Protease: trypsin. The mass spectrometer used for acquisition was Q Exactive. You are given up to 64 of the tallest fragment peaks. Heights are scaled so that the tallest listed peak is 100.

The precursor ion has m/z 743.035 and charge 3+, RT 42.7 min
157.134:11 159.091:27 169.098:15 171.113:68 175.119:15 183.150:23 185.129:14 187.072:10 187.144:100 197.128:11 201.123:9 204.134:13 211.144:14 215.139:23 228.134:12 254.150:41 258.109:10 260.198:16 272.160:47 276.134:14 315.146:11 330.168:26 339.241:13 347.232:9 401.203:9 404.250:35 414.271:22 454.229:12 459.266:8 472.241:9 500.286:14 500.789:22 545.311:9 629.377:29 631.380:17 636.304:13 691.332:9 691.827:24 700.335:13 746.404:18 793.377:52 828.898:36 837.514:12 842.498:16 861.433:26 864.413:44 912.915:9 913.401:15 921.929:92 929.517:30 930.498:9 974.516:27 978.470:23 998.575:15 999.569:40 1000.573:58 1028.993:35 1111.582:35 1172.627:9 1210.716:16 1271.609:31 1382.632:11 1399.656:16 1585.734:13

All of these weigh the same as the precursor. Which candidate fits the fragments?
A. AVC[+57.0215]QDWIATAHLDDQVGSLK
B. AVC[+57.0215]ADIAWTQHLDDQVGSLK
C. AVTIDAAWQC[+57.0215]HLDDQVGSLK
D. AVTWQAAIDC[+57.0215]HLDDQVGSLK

Candidate C.

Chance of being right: 0.99
Labelled peaks:
immonium W: 159.091
b2: 171.113
internal DA: 187.072
internal TI-28: 187.144
internal TI-18: 197.128
internal VT: 201.123
internal TI: 215.139
internal QV: 228.134
b3-18: 254.150
internal DAA: 258.109
y2: 260.198
b3: 272.160
internal WQ: 315.146
internal TID: 330.168
y3: 347.232
internal TIDA: 401.203
y4: 404.250
y6: 631.380
y11^2+: 636.304
y12-18^2+: 691.332
y12-17^2+: 691.827
y12^2+: 700.335
y7: 746.404
y13^2+: 793.377
y14^2+: 828.898
y8: 861.433
y15^2+: 864.413
y16-18^2+: 912.915
y16-17^2+: 913.401
y16^2+: 921.929
y9: 974.516
y17^2+: 978.470
y18^2+: 1028.993
y10: 1111.582
y11: 1271.609
y12-17: 1382.632
y12: 1399.656
y13: 1585.734